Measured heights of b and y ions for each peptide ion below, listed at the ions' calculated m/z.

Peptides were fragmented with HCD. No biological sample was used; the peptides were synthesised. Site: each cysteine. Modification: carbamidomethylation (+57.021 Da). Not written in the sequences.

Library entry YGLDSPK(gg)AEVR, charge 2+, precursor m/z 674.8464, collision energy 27
175.1190 : 8 "y1", 221.0921 : 26 "b2", 274.1874 : 20 "y2", 334.1761 : 11 "b3", 407.2325 : 36 "y6²⁺", 449.2031 : 29 "b4", 450.7485 : 23 "y7²⁺", 474.2671 : 17 "y4",
508.2620 : 11 "y8²⁺", 536.2351 : 12 "b5", 564.8040 : 19 "y9²⁺", 593.3148 : 21 "y10²⁺", 716.4050 : 6 "y5", 813.4577 : 100 "y6", 900.4897 : 80 "y7", 946.4629 : 8 "b8",
1015.5167 : 65 "y8", 1185.6222 : 7 "y10"

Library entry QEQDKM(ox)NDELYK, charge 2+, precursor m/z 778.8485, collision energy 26
147.1128 : 40 "y1", 258.1085 : 40 "b2", 310.1761 : 100 "y2", 423.2602 : 40 "y3", 501.1940 : 20 "b4", 552.3028 : 80 "y4", 624.2640 : 20 "b10²⁺", 650.2979 : 60 "y10²⁺",
705.7957 : 40 "b11²⁺", 714.8192 : 40 "y11²⁺", 928.4081 : 40 "y7", 1005.3942 : 20 "b8", 1056.5031 : 40 "y8", 1171.5299 : 40 "y9", 1299.5885 : 20 "y10"

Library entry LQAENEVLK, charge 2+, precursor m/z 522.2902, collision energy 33
147.1128 : 18 "y1", 242.1499 : 33 "b2", 260.1969 : 15 "y2", 313.1870 : 4 "b3", 359.2653 : 9 "y3", 465.7482 : 2 "y8²⁺", 488.3079 : 4 "y4", 602.3508 : 13 "y5",
685.3151 : 1 "b6", 731.3934 : 15 "y6", 802.4305 : 100 "y7", 930.4891 : 9 "y8"

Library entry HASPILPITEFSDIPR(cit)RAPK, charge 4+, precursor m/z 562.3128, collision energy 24
209.1033 : 3 "b2", 244.1656 : 3 "y2", 253.6397 : 2 "b5²⁺", 296.1353 : 5 "b3", 310.1818 : 9 "b6²⁺", 358.7081 : 15 "b7²⁺", 393.1881 : 3 "b4", 415.2502 : 1 "b8²⁺",
419.7665 : 4 "y7²⁺", 506.2722 : 58 "b5", 520.7960 : 3 "y9²⁺", 543.2983 : 100 "y14³⁺", 580.9929 : 8 "y15³⁺", 594.3302 : 11 "y10²⁺", 619.3562 : 56 "b6", 658.8515 : 11 "y11²⁺",
709.3754 : 57 "y12²⁺", 725.4417 : 1 "y6", 765.9174 : 12 "y13²⁺", 814.4437 : 83 "y14²⁺", 829.4930 : 1 "b8", 870.9858 : 3 "y15²⁺"

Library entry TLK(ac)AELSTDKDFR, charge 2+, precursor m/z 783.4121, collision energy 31
175.1190 : 4 "y1", 215.1390 : 11 "b2", 322.1874 : 93 "y2", 385.2445 : 45 "b3", 437.2143 : 3 "y3", 456.2816 : 15 "b4", 555.7749 : 3 "y9²⁺", 565.3093 : 22 "y4",
585.3243 : 9 "b5", 591.2935 : 4 "y10²⁺", 676.3463 : 60 "y11²⁺", 680.3362 : 3 "y5", 732.8883 : 9 "y12²⁺", 781.3839 : 15 "y6", 868.4159 : 49 "y7", 981.5000 : 50 "y8",
1110.5426 : 58 "y9", 1181.5797 : 100 "y10", 1244.6368 : 19 "b11", 1351.6852 : 35 "y11"

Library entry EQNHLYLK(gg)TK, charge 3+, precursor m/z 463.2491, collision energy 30
147.1128 : 13 "y1", 248.1605 : 48 "y2", 258.1085 : 2 "b2", 302.1949 : 3 "y4²⁺", 311.6508 : 1 "b5²⁺", 372.1514 : 1 "b3", 383.7265 : 1 "y5²⁺", 490.2984 : 100 "y3",
508.7980 : 13 "y7²⁺", 509.2103 : 9 "b4", 565.8195 : 23 "y8²⁺", 603.3824 : 65 "y4", 622.2944 : 6 "b5", 629.8488 : 4 "y9²⁺", 766.4457 : 28 "y5", 785.3577 : 4 "b6",
879.5298 : 10 "y6", 898.4418 : 4 "b7"

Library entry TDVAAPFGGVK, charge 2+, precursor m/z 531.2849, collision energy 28
147.1128 : 2 "y1", 217.0819 : 57 "b2", 302.6763 : 3 "y6²⁺", 303.2027 : 1 "y3", 316.1503 : 35 "b3", 338.1949 : 4 "y7²⁺", 360.2242 : 3 "y4", 387.1874 : 14 "b4",
423.2476 : 6 "y9²⁺", 458.2245 : 10 "b5", 507.2926 : 2 "y5", 604.3453 : 73 "y6", 675.3824 : 59 "y7", 746.4196 : 100 "y8", 845.4880 : 45 "y9", 960.5149 : 5 "y10"

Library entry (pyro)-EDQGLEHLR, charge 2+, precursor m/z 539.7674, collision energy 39
175.1190 : 68 "y1", 227.0663 : 39 "b2", 277.6559 : 5 "y4²⁺", 288.2030 : 48 "y2", 334.1979 : 5 "y5²⁺", 355.1248 : 42 "b3", 362.7086 : 13 "y6²⁺", 412.1463 : 57 "b4",
425.2619 : 90 "y3", 426.7379 : 3 "y7²⁺", 484.2514 : 2 "y8²⁺", 525.2303 : 4 "b5", 554.3045 : 93 "y4", 667.3886 : 28 "y5", 724.4100 : 100 "y6", 791.3318 : 4 "b7",
852.4686 : 3 "y7"

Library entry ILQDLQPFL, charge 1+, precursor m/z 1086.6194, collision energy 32
227.1754 : 19 "b2", 279.1703 : 25 "y2", 355.2340 : 30 "b3", 376.2231 : 35 "y3", 470.2609 : 100 "b4", 504.2816 : 8 "y4", 583.3450 : 38 "b5", 711.4036 : 21 "b6",
808.4564 : 2 "b7", 955.5247 : 2 "b8"

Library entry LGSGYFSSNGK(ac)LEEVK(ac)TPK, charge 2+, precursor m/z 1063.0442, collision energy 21
244.1656 : 100 "y2", 345.2133 : 79 "y3", 478.2296 : 34 "b5", 515.3188 : 53 "y4", 614.3872 : 33 "y5", 625.2980 : 31 "b6", 743.4298 : 39 "y6", 824.4330 : 18 "y14²⁺",
872.4724 : 47 "y7", 905.9647 : 19 "y15²⁺", 913.4050 : 15 "b9", 970.4265 : 13 "b10", 977.9915 : 20 "y17²⁺", 985.5565 : 57 "y8", 1006.5022 : 10 "y18²⁺", 1140.5320 : 13 "b11",
1155.6620 : 17 "y9", 1212.6835 : 42 "y10", 1253.6161 : 18 "b12", 1326.7263 : 44 "y11", 1413.7584 : 47 "y12", 1500.7904 : 78 "y13", 1610.7697 : 35 "b15", 1647.8589 : 38 "y14",
1780.8752 : 33 "b16"